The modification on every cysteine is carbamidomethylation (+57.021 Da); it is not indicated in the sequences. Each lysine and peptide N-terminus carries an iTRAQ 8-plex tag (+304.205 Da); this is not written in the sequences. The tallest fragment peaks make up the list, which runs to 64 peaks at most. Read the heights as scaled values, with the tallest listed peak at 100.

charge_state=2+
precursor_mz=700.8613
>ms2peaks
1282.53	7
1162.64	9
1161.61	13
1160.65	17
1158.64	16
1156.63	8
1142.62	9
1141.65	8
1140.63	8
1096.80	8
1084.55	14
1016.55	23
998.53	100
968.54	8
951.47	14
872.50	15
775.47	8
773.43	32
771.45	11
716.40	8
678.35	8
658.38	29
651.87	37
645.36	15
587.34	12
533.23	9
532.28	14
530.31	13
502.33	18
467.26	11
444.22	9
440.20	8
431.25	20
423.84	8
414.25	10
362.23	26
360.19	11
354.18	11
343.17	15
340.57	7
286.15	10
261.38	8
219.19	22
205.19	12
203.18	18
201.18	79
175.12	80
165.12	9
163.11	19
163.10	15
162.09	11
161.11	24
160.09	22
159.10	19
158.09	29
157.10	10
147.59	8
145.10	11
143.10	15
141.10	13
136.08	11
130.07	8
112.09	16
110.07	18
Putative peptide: GS[Phospho]VGALATGGAR, 0.99
Monoisotopic mass: 1399.7127 Da; Error: -3.4 ppm; Explained intensity: 36%; Bond coverage: 8 of 11; Neutral mass: 1399.708 Da; Residues the ladder does not order: A7-T8, G9-A11
Labelled peaks: 175.12: y1+, 651.87: parent-H3PO4++, 773.43: y9+, 158.09: y1-NH3+, 658.38: b5-H3PO4+, 362.23: b1+, 431.25: b2-H3PO4+, 112.09: immonium R-NH3, 872.50: y10+, 343.17: y4-NH3+, 645.36: y7+, 532.28: y6+, 530.31: b3-H3PO4+, 587.34: b4-H3PO4+, 771.45: b6-H3PO4+, 360.19: y4+, 286.15: y3-NH3+, 444.22: y5-NH3+, 716.40: y8+

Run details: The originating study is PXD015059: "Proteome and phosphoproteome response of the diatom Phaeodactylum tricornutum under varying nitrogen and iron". Species of origin: Phaeodactylum tricornutum. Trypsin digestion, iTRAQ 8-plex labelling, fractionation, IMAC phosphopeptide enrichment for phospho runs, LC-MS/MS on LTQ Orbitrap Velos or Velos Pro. Conditions of this sample: material: cells; fraction: fraction 2. Measurements were performed with LTQ Orbitrap Velos as the instrument.